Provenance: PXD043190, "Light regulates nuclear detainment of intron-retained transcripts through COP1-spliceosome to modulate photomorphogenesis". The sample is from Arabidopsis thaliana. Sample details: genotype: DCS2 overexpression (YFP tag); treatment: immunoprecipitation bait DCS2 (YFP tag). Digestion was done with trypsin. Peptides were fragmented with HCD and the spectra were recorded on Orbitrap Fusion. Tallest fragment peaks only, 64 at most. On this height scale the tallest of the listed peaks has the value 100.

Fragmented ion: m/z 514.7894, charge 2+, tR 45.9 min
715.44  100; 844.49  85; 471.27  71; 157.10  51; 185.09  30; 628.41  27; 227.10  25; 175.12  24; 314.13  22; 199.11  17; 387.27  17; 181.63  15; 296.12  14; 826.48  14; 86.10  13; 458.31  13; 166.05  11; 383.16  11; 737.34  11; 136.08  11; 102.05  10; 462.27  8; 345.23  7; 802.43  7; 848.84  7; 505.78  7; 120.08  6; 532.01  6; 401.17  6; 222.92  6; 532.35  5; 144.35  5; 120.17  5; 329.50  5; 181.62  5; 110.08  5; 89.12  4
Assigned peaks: 86.10 -> imm(L/I), 102.05 -> imm(E), 157.10 -> a2, 175.12 -> y1, 185.09 -> b2, 199.11 -> internal PE-28, 227.10 -> internal PE, 296.12 -> b3-18, 314.13 -> b3, 383.16 -> b4-18, 387.27 -> y3, 401.17 -> b4, 462.27 -> y8-18^2, 471.27 -> y8^2, 505.78 -> precursor-18^2, 628.41 -> y5, 715.44 -> y6, 826.48 -> y7-18, 844.49 -> y7
Plausible peptides:
- SPESIQLVR: very high, 99%
Chemical formula: C44H77N13O15 | Monoisotopic mass: 1027.5662 Da | Mass error: -1.9 ppm | Bonds covered: 6 of 8 | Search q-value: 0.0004 | Precursor neutral mass: 1027.564 Da | Cleavage: one end was not made by the enzyme | Stretches of unproven order: I5-Q6, L7-V8